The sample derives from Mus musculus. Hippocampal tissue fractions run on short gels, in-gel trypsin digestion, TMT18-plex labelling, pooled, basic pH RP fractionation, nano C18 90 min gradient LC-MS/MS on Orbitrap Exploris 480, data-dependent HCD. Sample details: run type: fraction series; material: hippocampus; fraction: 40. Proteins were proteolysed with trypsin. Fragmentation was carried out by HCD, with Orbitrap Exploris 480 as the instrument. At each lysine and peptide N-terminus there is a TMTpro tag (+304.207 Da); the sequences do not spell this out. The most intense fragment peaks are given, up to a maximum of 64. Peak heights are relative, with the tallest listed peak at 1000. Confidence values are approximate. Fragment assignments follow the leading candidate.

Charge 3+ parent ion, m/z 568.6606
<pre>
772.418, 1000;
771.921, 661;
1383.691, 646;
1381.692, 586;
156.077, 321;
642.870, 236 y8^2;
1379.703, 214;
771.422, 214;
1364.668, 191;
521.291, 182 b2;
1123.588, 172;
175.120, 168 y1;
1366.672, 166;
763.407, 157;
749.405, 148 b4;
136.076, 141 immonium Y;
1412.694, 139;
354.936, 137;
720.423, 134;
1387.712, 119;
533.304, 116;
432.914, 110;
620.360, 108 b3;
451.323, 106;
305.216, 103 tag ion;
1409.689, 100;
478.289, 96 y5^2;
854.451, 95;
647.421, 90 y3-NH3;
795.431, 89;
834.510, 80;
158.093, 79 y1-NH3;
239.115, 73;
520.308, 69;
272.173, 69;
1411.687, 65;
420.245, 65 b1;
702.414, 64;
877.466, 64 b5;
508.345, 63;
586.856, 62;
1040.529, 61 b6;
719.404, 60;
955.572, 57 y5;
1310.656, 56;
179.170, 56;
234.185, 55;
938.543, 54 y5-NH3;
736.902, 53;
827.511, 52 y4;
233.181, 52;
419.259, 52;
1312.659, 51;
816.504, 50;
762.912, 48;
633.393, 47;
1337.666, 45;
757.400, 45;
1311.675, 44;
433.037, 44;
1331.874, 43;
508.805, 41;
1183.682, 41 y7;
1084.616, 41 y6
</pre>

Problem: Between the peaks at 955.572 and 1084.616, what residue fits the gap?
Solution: The spacing of 129.044 matches glutamate (E), whose residue mass is 129.043.

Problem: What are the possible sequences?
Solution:
1) DTVEQYKGR (prob. 0.99)